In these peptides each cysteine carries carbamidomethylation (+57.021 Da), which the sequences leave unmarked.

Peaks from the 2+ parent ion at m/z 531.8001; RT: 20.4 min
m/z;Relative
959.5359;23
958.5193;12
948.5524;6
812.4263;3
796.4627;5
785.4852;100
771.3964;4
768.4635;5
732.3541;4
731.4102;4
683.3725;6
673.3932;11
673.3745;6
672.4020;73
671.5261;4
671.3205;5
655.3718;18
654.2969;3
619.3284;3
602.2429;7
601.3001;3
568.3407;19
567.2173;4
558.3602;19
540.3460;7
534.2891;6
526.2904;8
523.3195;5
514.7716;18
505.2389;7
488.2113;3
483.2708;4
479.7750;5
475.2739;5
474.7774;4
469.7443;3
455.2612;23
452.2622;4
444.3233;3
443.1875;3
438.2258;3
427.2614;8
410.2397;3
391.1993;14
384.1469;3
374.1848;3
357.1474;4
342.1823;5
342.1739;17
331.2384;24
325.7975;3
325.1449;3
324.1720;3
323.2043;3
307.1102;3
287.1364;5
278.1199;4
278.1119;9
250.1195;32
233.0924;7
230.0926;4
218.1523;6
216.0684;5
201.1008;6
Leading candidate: NYLNNILAK (99%)
Monoisotopic mass: 1061.5869 Da
Precursor error: -1.2 ppm
Matched intensity: 58%
Backbone bonds with an ion: 7 of 8
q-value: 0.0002
From protein: Branched-chain-amino-acid aminotransferase (ilvE, B2UQ25)
Location: 152-160
Cleavage: one end was not made by the enzyme
Residues the ladder does not order: A8-K9
What each peak is: 218.1523 = y2 | 250.1195 = a2 | 278.1119 = b2 | 331.2384 = y3 | 342.1739 = int. LNN | 391.1993 = b3 | 444.3233 = y4 | 455.2612 = int. LNNI | 474.7774 = y8^2+ | 488.2113 = b4-17 | 505.2389 = b4 | 558.3602 = y5 | 655.3718 = y6-17 | 672.4020 = y6 | 732.3541 = b6 | 768.4635 = y7-17 | 785.4852 = y7 | 948.5524 = y8

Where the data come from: The sample was sourced from Akkermansia muciniphila ATCC BAA-835. Experimental condition: strain: ATCC BAA-835; treatment: monoculture; medium: BHI base medium; material: cell pellet; time: 24 h. Protease used: trypsin. For these measurements the instrument was timsTOF Pro.